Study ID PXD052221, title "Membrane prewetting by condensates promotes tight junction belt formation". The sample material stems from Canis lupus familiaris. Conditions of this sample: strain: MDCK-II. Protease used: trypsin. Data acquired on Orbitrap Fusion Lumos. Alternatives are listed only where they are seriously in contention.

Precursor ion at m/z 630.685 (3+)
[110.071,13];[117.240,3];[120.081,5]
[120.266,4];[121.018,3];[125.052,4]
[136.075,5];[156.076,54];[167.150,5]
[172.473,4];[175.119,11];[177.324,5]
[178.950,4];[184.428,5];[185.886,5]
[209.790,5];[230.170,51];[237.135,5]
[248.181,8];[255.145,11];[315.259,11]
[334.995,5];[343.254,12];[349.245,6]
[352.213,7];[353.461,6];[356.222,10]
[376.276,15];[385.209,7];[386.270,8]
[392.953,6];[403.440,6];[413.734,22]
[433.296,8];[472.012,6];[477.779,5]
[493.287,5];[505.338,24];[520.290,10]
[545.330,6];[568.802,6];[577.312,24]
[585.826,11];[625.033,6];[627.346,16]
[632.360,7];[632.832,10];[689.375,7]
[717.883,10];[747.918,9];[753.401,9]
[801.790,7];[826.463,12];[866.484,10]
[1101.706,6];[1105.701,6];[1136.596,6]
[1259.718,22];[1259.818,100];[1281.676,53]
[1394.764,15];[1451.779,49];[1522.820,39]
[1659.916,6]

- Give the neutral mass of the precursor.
  1889.033 Da, i.e. (m/z − 1.00728) × 3.

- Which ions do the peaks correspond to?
  156.08 [y_1 +H], 255.15 [y_2 +V], 386.27 [b_1 +(+229.16)-R], 356.22 [b_4^2+ +PLD], 826.46 [b_5 +D], 413.73 [b_5^2+], 520.29 [b_8^2+ +GVG], 577.31 [b_9^2+ +N], 1281.68 [b_10 +Q], 1394.76 [b_11 +L], 1451.78 [b_12 +G], 1522.82 [b_13 +A], 237.14 [y_2-H2O], 1136.60 [b_9-NH3], 568.80 [b_9-NH3^2+], 632.83 [b_10-NH3^2+], 689.38 [b_11-NH3^2+], 717.88 [b_12-NH3^2+], 753.40 [b_13-NH3^2+], 110.07 [H immonium], 230.17 [intact tag]

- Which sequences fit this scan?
  (+229.16)-RPLDDGVGNQLGALVH (confidence 99%)